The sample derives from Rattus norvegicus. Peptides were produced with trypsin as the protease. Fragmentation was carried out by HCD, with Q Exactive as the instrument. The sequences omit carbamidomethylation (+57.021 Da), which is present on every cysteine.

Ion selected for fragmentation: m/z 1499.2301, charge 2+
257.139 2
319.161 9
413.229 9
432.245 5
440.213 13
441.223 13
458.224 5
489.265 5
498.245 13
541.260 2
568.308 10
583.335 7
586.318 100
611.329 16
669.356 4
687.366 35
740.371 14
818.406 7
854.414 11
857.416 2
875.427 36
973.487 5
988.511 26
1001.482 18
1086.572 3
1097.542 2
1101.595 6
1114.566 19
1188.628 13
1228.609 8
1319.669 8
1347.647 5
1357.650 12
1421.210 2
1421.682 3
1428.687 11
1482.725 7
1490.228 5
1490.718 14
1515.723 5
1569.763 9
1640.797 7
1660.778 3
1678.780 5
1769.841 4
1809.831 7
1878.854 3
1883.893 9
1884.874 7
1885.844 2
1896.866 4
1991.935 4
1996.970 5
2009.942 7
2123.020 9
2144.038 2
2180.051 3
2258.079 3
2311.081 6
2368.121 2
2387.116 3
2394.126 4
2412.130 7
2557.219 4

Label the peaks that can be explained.
319.161: y(3); 413.229: a(4); 432.245: y(4); 440.213: internal PGLGD; 441.223: b(4); 489.265: y(5); 498.245: b(5); 568.308: y(6)-H2O; 583.335: a(6); 586.318: y(6); 611.329: b(6); 669.356: y(7)-H2O; 687.366: y(7); 740.371: b(7); 818.406: y(8); 854.414: b(8); 857.416: y(9)-H2O; 875.427: y(9); 973.487: a(9); 988.511: y(10); 1001.482: b(9); 1086.572: a(10); 1097.542: b(10)-NH3; 1101.595: y(11); 1114.566: b(10); 1188.628: y(12); 1228.609: b(11); 1319.669: y(13); 1347.647: y(25)++; 1357.650: b(12); 1428.687: b(13); 1482.725: y(14); 1490.228: precursor-H2O++; 1490.718: precursor-NH3++; 1515.723: b(14); 1569.763: y(15); 1640.797: y(16); 1660.778: b(15)-H2O; 1678.780: b(15); 1769.841: y(17); 1809.831: b(16); 1878.854: b(17)-H2O; 1883.893: y(18); 1896.866: b(17); 1991.935: b(18)-H2O; 1996.970: y(19); 2009.942: b(18); 2123.020: b(19); 2144.038: y(20); 2180.051: b(20); 2258.079: y(21); 2311.081: b(21); 2387.116: y(22); 2394.126: b(22)-H2O; 2412.130: b(22); 2557.219: y(24)

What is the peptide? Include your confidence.
GVFHGIENFINEASYMSILGMTPGLGDK (prob. 99%)

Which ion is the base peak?
The ion y(6) accounts for m/z 586.318: the last 6 residues (PGLGDK), charge 1+.

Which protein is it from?
Glutamate dehydrogenase 1, mitochondrial (Glud1, P10860), residues 275 to 302.

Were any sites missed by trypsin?
It has none.